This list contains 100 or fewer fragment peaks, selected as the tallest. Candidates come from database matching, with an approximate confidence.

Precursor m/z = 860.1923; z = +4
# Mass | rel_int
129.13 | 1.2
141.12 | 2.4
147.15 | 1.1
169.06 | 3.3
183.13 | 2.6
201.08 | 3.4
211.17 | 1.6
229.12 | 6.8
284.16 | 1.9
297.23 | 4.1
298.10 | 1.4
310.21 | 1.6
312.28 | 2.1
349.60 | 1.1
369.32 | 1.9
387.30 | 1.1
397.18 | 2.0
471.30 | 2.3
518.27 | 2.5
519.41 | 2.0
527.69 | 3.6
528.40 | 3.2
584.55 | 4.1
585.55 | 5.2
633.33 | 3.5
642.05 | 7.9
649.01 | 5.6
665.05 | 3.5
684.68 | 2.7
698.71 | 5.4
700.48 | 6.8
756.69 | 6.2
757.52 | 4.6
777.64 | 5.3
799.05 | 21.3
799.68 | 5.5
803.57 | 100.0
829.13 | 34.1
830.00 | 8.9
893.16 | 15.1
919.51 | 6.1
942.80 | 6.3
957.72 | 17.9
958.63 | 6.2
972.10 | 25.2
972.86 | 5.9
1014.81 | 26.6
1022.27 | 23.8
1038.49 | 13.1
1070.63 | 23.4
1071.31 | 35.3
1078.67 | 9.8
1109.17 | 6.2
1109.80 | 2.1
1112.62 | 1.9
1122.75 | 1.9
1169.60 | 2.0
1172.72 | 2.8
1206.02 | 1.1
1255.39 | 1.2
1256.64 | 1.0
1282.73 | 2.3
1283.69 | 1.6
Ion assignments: 518.27 = y4, 633.33 = y5, 665.05 = y11^2+, 700.48 = y12^2+, 829.13 = y15^2+, 893.16 = y16^2+, 957.72 = y17^2+, 1022.27 = y18^2+, 1078.67 = y19^2+, 972.10 = y26^3+, 1014.81 = y27^3+, 1070.63 = y29^3+, 229.12 = b2, 397.18 = b4, 528.40 = b10^2+, 1169.60 = b11, 585.55 = b11^2+, 642.05 = b12^2+, 201.08 = a2, 1038.49 = b10-NH3 or y28^3+
Interpretation: LDPAQSASRENLLEEQGSIALRQGQIDNQTR
ID confidence: 99%
Chemical formula: C141H237N47O53
Calculated mass: 3436.7295 Da
Protein: Spectrin alpha chain, non-erythrocytic 1 (Sptan1, P16546)
Neutral mass: 3436.740 Da
Order not shown by the fragments: L1-D2, P3-A4, S6-E10, G17-I19, L21-I26, N28-R31

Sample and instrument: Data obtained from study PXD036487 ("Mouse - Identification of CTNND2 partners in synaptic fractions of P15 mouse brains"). Species: Mus musculus. The proteins were cleaved with trypsin. Mass spectrometer: Orbitrap Fusion. Fragmentation method: HCD. Fragment masses are of low resolution, good to about 0.5 m/z.